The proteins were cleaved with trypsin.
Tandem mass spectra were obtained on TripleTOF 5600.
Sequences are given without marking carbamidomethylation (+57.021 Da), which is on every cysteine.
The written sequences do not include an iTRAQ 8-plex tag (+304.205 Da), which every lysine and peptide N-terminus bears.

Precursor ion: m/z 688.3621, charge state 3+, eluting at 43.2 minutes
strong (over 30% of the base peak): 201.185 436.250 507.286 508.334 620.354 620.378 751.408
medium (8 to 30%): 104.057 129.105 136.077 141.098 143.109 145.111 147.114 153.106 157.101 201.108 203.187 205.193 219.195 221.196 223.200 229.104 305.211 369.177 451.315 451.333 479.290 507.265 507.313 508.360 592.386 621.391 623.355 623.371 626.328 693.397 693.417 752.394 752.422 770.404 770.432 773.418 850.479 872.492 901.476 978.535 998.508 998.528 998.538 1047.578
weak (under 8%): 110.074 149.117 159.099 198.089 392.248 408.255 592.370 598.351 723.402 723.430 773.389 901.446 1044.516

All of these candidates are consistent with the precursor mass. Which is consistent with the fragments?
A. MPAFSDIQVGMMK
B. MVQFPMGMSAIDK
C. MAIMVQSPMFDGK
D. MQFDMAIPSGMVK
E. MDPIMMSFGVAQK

C
Matched b and y fragment ions: 4 for A, 2 for B, 12 for C, 2 for D and 2 for E.

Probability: 99%
Peak identities:
| m/z | ion |
|---|---|
| 305.211 | tag ion |
| 408.255 | a1 |
| 436.250 | b1 |
| 451.315 | y1 |
| 479.290 | a2 |
| 507.286 | b2 |
| 508.334 | y2 |
| 592.386 | a3 |
| 620.378 | b3 |
| 623.371 | y3 |
| 751.408 | b4 |
| 752.422 | y4-H2O |
| 770.404 | y11-NH3^2 |
| 770.432 | y4 |
| 850.479 | b5 |
| 901.476 | y5 |
| 978.535 | b6 |
| 998.528 | y6 |
| 1047.578 | b7-H2O |